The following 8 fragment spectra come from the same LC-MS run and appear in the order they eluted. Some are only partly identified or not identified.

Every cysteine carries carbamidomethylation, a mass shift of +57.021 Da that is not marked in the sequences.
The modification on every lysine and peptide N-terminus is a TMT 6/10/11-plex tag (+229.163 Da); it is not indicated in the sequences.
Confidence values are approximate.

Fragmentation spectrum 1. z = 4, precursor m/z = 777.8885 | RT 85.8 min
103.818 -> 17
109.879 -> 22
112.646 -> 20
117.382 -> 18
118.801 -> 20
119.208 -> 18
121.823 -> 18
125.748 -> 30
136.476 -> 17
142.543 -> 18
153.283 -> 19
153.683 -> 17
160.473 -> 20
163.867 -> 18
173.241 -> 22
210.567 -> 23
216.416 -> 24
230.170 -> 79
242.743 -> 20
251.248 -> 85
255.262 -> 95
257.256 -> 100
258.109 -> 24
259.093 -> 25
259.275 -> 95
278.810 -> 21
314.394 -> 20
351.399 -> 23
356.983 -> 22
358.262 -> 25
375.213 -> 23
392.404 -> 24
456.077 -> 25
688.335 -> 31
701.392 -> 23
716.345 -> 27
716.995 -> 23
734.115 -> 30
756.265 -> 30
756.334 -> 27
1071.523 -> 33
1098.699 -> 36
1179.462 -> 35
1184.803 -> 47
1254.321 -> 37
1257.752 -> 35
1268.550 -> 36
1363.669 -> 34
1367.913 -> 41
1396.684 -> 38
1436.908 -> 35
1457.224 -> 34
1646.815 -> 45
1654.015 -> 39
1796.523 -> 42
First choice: unidentified

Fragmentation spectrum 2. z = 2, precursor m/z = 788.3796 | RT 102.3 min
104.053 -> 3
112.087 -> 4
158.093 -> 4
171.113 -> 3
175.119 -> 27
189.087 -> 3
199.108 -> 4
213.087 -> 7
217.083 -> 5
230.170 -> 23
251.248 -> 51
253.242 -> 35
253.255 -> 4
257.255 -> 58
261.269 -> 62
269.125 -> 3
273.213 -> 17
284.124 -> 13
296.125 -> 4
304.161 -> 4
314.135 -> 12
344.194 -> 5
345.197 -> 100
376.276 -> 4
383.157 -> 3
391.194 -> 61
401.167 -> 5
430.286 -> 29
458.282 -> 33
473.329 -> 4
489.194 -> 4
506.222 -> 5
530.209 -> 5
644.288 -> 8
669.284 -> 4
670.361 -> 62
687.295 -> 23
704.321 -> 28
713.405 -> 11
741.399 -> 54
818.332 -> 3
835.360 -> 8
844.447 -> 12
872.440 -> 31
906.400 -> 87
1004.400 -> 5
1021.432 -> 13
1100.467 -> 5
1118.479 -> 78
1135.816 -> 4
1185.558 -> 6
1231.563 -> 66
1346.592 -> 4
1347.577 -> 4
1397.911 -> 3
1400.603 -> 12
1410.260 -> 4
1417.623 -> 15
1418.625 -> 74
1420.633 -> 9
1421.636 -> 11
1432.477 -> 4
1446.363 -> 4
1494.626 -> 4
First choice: DLPDAMPTDSER
Confidence: very strong
PTMs: only the fixed ones | Elemental formula: C62[13C]4H107N16[15N]O25S | Error: -0.2 ppm | Bond coverage: 10 of 11 | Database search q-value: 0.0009
Fragment annotation:
104.053 -> 3 [imm M]
112.087 -> 4 [imm R-NH3]
158.093 -> 4 [y1-NH3]
171.113 -> 3 [PT-CO internal]
175.119 -> 27 [y1]
189.087 -> 3 [TD-CO internal]
199.108 -> 4 [PT internal]
213.087 -> 7 [PD internal]
217.083 -> 5 [TD internal]
230.170 -> 23 [whole tag]
251.248 -> 51 [unknown]
253.242 -> 35 [unknown]
253.255 -> 4 [unknown]
257.255 -> 58 [unknown]
261.269 -> 62 [unknown]
269.125 -> 3 [unknown]
273.213 -> 17 [unknown]
284.124 -> 13 [PDA internal]
296.125 -> 4 [PTD-H2O internal]
304.161 -> 4 [y2]
314.135 -> 12 [PTD internal]
344.194 -> 5 [unknown]
345.197 -> 100 [b1]
376.276 -> 4 [unknown]
383.157 -> 3 [unknown]
391.194 -> 61 [y3]
401.167 -> 5 [PTDS internal]
430.286 -> 29 [a2]
458.282 -> 33 [b2]
473.329 -> 4 [unknown]
489.194 -> 4 [y4-NH3]
506.222 -> 5 [y4]
530.209 -> 5 [PTDSE internal]
644.288 -> 8 [unknown]
669.284 -> 4 [unknown]
670.361 -> 62 [b4]
687.295 -> 23 [y6-NH3]
704.321 -> 28 [y6]
713.405 -> 11 [a5]
741.399 -> 54 [b5]
818.332 -> 3 [y7-NH3]
835.360 -> 8 [y7]
844.447 -> 12 [a6]
872.440 -> 31 [b6]
906.400 -> 87 [y8]
1004.400 -> 5 [y9-NH3]
1021.432 -> 13 [y9]
1100.467 -> 5 [y10-H2O]
1118.479 -> 78 [y10]
1135.816 -> 4 [unknown]
1185.558 -> 6 [b9]
1231.563 -> 66 [y11]
1346.592 -> 4 [unknown]
1347.577 -> 4 [unknown]
1397.911 -> 3 [unknown]
1400.603 -> 12 [unknown]
1410.260 -> 4 [unknown]
1417.623 -> 15 [unknown]
1418.625 -> 74 [unknown]
1420.633 -> 9 [unknown]
1421.636 -> 11 [unknown]
1432.477 -> 4 [unknown]
1446.363 -> 4 [unknown]
1494.626 -> 4 [unknown]

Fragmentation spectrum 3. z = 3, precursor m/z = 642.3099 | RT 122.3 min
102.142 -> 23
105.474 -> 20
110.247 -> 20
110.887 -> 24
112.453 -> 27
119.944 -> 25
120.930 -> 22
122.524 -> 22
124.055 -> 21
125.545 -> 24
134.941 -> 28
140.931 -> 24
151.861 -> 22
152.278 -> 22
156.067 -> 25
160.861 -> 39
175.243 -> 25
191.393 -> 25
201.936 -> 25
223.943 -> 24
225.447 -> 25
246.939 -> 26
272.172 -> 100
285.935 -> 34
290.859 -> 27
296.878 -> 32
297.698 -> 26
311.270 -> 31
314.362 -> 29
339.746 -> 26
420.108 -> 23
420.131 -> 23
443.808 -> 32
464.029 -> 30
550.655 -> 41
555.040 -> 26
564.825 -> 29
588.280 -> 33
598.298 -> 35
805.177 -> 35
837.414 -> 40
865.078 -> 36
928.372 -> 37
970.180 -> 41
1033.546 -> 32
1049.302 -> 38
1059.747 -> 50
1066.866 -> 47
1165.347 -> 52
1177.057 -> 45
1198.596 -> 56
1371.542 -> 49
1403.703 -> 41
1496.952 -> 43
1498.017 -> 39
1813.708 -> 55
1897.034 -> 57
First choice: no reliable match

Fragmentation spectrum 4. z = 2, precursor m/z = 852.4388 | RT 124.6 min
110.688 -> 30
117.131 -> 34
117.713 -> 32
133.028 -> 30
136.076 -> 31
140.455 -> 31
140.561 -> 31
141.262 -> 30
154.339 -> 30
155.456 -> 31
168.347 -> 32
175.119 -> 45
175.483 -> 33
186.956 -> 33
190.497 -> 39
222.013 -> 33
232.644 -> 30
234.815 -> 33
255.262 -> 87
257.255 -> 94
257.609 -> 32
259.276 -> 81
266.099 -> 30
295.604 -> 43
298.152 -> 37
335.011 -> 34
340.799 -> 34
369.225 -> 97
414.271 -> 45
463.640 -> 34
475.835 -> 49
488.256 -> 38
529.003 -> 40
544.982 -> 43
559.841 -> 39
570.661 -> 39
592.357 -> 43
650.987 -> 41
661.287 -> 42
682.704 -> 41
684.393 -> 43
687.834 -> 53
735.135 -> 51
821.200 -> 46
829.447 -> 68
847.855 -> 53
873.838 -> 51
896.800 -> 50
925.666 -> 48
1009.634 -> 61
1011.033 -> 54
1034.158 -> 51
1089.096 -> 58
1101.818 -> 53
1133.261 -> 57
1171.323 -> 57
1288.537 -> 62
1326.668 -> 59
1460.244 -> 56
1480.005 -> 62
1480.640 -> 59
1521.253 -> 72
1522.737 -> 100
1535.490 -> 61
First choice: EEIVEVYEDPPR
Confidence: very weak
Fragment annotation:
110.688 -> 30 [unknown]
117.131 -> 34 [unknown]
117.713 -> 32 [unknown]
133.028 -> 30 [unknown]
136.076 -> 31 [imm Y]
140.455 -> 31 [unknown]
140.561 -> 31 [unknown]
141.262 -> 30 [unknown]
154.339 -> 30 [unknown]
155.456 -> 31 [unknown]
168.347 -> 32 [unknown]
175.119 -> 45 [y1]
175.483 -> 33 [unknown]
186.956 -> 33 [unknown]
190.497 -> 39 [unknown]
222.013 -> 33 [unknown]
232.644 -> 30 [unknown]
234.815 -> 33 [unknown]
255.262 -> 87 [unknown]
257.255 -> 94 [unknown]
257.609 -> 32 [unknown]
259.276 -> 81 [unknown]
266.099 -> 30 [unknown]
295.604 -> 43 [unknown]
298.152 -> 37 [unknown]
335.011 -> 34 [unknown]
340.799 -> 34 [unknown]
369.225 -> 97 [y3]
414.271 -> 45 [unknown]
463.640 -> 34 [unknown]
475.835 -> 49 [unknown]
488.256 -> 38 [b2]
529.003 -> 40 [unknown]
544.982 -> 43 [unknown]
559.841 -> 39 [unknown]
570.661 -> 39 [unknown]
592.357 -> 43 [unknown]
650.987 -> 41 [unknown]
661.287 -> 42 [unknown]
682.704 -> 41 [unknown]
684.393 -> 43 [unknown]
687.834 -> 53 [unknown]
735.135 -> 51 [unknown]
821.200 -> 46 [unknown]
829.447 -> 68 [b5]
847.855 -> 53 [unknown]
873.838 -> 51 [unknown]
896.800 -> 50 [unknown]
925.666 -> 48 [unknown]
1009.634 -> 61 [unknown]
1011.033 -> 54 [unknown]
1034.158 -> 51 [unknown]
1089.096 -> 58 [unknown]
1101.818 -> 53 [unknown]
1133.261 -> 57 [unknown]
1171.323 -> 57 [unknown]
1288.537 -> 62 [unknown]
1326.668 -> 59 [unknown]
1460.244 -> 56 [unknown]
1480.005 -> 62 [unknown]
1480.640 -> 59 [unknown]
1521.253 -> 72 [unknown]
1522.737 -> 100 [unknown]
1535.490 -> 61 [unknown]

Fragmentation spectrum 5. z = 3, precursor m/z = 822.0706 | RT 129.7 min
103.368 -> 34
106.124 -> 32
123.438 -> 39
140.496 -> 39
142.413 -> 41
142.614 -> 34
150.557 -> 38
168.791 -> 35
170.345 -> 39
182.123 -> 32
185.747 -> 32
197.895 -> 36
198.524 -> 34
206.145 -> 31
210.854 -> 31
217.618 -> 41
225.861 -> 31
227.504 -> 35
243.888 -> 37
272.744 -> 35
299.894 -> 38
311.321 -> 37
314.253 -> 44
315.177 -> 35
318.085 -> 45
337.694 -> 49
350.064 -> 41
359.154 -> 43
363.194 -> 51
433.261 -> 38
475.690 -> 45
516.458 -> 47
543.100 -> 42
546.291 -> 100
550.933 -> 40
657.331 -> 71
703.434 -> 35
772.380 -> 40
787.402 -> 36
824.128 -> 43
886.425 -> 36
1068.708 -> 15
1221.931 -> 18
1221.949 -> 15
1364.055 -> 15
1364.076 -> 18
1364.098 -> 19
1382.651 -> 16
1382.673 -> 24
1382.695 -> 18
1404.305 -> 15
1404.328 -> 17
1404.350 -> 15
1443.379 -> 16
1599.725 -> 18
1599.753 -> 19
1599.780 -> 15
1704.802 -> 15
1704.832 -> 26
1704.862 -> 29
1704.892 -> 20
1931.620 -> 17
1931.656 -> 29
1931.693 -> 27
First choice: GCVPENQPPLEELDPEQQR
Confidence: weak
Fragment annotation:
103.368 -> 34 [unknown]
106.124 -> 32 [unknown]
123.438 -> 39 [unknown]
140.496 -> 39 [unknown]
142.413 -> 41 [unknown]
142.614 -> 34 [unknown]
150.557 -> 38 [unknown]
168.791 -> 35 [unknown]
170.345 -> 39 [unknown]
182.123 -> 32 [unknown]
185.747 -> 32 [unknown]
197.895 -> 36 [unknown]
198.524 -> 34 [unknown]
206.145 -> 31 [unknown]
210.854 -> 31 [unknown]
217.618 -> 41 [unknown]
225.861 -> 31 [unknown]
227.504 -> 35 [unknown]
243.888 -> 37 [unknown]
272.744 -> 35 [unknown]
299.894 -> 38 [unknown]
311.321 -> 37 [unknown]
314.253 -> 44 [unknown]
315.177 -> 35 [unknown]
318.085 -> 45 [unknown]
337.694 -> 49 [unknown]
350.064 -> 41 [unknown]
359.154 -> 43 [unknown]
363.194 -> 51 [unknown]
433.261 -> 38 [unknown]
475.690 -> 45 [unknown]
516.458 -> 47 [unknown]
543.100 -> 42 [unknown]
546.291 -> 100 [b3]
550.933 -> 40 [unknown]
657.331 -> 71 [y5]
703.434 -> 35 [unknown]
772.380 -> 40 [b5]
787.402 -> 36 [unknown]
824.128 -> 43 [unknown]
886.425 -> 36 [b6]
1068.708 -> 15 [unknown]
1221.931 -> 18 [unknown]
1221.949 -> 15 [unknown]
1364.055 -> 15 [unknown]
1364.076 -> 18 [unknown]
1364.098 -> 19 [unknown]
1382.651 -> 16 [unknown]
1382.673 -> 24 [unknown]
1382.695 -> 18 [unknown]
1404.305 -> 15 [unknown]
1404.328 -> 17 [unknown]
1404.350 -> 15 [unknown]
1443.379 -> 16 [unknown]
1599.725 -> 18 [unknown]
1599.753 -> 19 [unknown]
1599.780 -> 15 [unknown]
1704.802 -> 15 [unknown]
1704.832 -> 26 [unknown]
1704.862 -> 29 [unknown]
1704.892 -> 20 [unknown]
1931.620 -> 17 [unknown]
1931.656 -> 29 [unknown]
1931.693 -> 27 [unknown]

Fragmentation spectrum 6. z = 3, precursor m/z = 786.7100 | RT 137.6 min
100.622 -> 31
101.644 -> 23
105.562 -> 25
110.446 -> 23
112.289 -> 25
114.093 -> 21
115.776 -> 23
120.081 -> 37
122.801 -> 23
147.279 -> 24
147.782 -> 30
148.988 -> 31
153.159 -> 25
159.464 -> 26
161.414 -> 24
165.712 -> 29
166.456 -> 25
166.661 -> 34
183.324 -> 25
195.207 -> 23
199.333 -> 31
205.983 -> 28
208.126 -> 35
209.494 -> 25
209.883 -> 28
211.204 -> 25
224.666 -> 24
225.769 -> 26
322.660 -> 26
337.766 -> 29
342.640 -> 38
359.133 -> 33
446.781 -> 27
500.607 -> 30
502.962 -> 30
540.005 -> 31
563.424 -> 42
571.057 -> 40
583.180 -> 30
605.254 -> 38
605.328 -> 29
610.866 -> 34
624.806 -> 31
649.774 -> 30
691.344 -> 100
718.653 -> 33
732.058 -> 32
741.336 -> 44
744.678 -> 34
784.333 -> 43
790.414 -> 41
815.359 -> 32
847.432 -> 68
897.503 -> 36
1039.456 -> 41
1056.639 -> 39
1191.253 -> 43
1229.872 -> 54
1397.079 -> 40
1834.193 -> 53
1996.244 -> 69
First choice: TTGSDVGFSVDDDVETESLR
Confidence: weak
Fragment annotation:
100.622 -> 31 [unknown]
101.644 -> 23 [unknown]
105.562 -> 25 [unknown]
110.446 -> 23 [unknown]
112.289 -> 25 [unknown]
114.093 -> 21 [unknown]
115.776 -> 23 [unknown]
120.081 -> 37 [imm F]
122.801 -> 23 [unknown]
147.279 -> 24 [unknown]
147.782 -> 30 [unknown]
148.988 -> 31 [unknown]
153.159 -> 25 [unknown]
159.464 -> 26 [unknown]
161.414 -> 24 [unknown]
165.712 -> 29 [unknown]
166.456 -> 25 [unknown]
166.661 -> 34 [unknown]
183.324 -> 25 [unknown]
195.207 -> 23 [unknown]
199.333 -> 31 [unknown]
205.983 -> 28 [unknown]
208.126 -> 35 [unknown]
209.494 -> 25 [unknown]
209.883 -> 28 [unknown]
211.204 -> 25 [unknown]
224.666 -> 24 [unknown]
225.769 -> 26 [unknown]
322.660 -> 26 [unknown]
337.766 -> 29 [unknown]
342.640 -> 38 [unknown]
359.133 -> 33 [unknown]
446.781 -> 27 [unknown]
500.607 -> 30 [unknown]
502.962 -> 30 [unknown]
540.005 -> 31 [unknown]
563.424 -> 42 [unknown]
571.057 -> 40 [unknown]
583.180 -> 30 [unknown]
605.254 -> 38 [unknown]
605.328 -> 29 [y5]
610.866 -> 34 [unknown]
624.806 -> 31 [unknown]
649.774 -> 30 [unknown]
691.344 -> 100 [b5]
718.653 -> 33 [unknown]
732.058 -> 32 [unknown]
741.336 -> 44 [unknown]
744.678 -> 34 [unknown]
784.333 -> 43 [unknown]
790.414 -> 41 [b6]
815.359 -> 32 [unknown]
847.432 -> 68 [b7]
897.503 -> 36 [unknown]
1039.456 -> 41 [unknown]
1056.639 -> 39 [unknown]
1191.253 -> 43 [unknown]
1229.872 -> 54 [unknown]
1397.079 -> 40 [unknown]
1834.193 -> 53 [unknown]
1996.244 -> 69 [unknown]

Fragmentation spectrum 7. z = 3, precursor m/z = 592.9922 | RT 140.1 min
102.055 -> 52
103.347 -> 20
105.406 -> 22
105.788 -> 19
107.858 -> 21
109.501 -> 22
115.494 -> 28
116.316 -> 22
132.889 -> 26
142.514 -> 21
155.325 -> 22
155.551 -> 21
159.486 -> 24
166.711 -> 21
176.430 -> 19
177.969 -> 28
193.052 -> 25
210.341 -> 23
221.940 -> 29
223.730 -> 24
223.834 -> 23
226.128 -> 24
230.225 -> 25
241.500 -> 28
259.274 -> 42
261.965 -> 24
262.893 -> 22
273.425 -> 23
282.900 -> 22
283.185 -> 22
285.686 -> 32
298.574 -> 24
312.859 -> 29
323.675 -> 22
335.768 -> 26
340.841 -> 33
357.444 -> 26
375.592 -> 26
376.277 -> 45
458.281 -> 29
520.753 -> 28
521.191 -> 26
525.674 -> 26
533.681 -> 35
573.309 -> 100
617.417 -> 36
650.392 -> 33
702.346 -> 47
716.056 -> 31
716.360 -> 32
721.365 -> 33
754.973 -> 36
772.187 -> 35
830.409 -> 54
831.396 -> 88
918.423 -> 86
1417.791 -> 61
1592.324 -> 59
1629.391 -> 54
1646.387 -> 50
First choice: LDEEDSLEQLK
Confidence: moderate
Fragment annotation:
102.055 -> 52 [imm E]
103.347 -> 20 [unknown]
105.406 -> 22 [unknown]
105.788 -> 19 [unknown]
107.858 -> 21 [unknown]
109.501 -> 22 [unknown]
115.494 -> 28 [unknown]
116.316 -> 22 [unknown]
132.889 -> 26 [unknown]
142.514 -> 21 [unknown]
155.325 -> 22 [unknown]
155.551 -> 21 [unknown]
159.486 -> 24 [unknown]
166.711 -> 21 [unknown]
176.430 -> 19 [unknown]
177.969 -> 28 [unknown]
193.052 -> 25 [unknown]
210.341 -> 23 [unknown]
221.940 -> 29 [unknown]
223.730 -> 24 [unknown]
223.834 -> 23 [unknown]
226.128 -> 24 [unknown]
230.225 -> 25 [unknown]
241.500 -> 28 [unknown]
259.274 -> 42 [unknown]
261.965 -> 24 [unknown]
262.893 -> 22 [unknown]
273.425 -> 23 [unknown]
282.900 -> 22 [unknown]
283.185 -> 22 [unknown]
285.686 -> 32 [unknown]
298.574 -> 24 [unknown]
312.859 -> 29 [unknown]
323.675 -> 22 [unknown]
335.768 -> 26 [unknown]
340.841 -> 33 [unknown]
357.444 -> 26 [unknown]
375.592 -> 26 [unknown]
376.277 -> 45 [y1]
458.281 -> 29 [b2]
520.753 -> 28 [unknown]
521.191 -> 26 [unknown]
525.674 -> 26 [unknown]
533.681 -> 35 [unknown]
573.309 -> 100 [unknown]
617.417 -> 36 [y3]
650.392 -> 33 [unknown]
702.346 -> 47 [unknown]
716.056 -> 31 [unknown]
716.360 -> 32 [b4]
721.365 -> 33 [unknown]
754.973 -> 36 [unknown]
772.187 -> 35 [unknown]
830.409 -> 54 [unknown]
831.396 -> 88 [b5]
918.423 -> 86 [b6]
1417.791 -> 61 [unknown]
1592.324 -> 59 [unknown]
1629.391 -> 54 [unknown]
1646.387 -> 50 [unknown]

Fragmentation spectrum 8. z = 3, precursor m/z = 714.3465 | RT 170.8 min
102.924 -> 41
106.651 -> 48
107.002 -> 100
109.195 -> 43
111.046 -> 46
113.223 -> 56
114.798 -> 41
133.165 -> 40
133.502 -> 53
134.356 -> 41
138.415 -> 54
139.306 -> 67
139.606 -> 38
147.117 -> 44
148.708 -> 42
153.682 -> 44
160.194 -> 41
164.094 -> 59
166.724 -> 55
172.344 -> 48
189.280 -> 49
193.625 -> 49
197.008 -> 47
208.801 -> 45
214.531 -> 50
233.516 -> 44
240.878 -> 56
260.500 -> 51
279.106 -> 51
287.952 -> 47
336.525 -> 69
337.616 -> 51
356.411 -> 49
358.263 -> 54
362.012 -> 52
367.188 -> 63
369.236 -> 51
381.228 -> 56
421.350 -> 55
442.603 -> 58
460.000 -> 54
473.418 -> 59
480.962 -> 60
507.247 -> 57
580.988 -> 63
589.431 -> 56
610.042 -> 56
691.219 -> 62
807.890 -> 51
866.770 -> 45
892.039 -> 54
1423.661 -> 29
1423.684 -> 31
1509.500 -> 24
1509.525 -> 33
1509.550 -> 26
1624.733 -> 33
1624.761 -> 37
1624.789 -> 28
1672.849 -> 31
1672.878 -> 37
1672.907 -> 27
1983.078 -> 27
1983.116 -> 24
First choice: not identified

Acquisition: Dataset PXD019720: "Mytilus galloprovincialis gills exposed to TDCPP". The material is from Mytilus galloprovincialis. Experimental condition: run type: fraction series; material: gills; mixed conditions: control, solvent control (acetone) and TDCPP 10 µg/L at 7 and 28 days; extract: high pH reversed-phase peptide fraction; fraction: fraction 1. Protease used: trypsin. The mass spectrometer used for acquisition was LTQ Orbitrap Elite.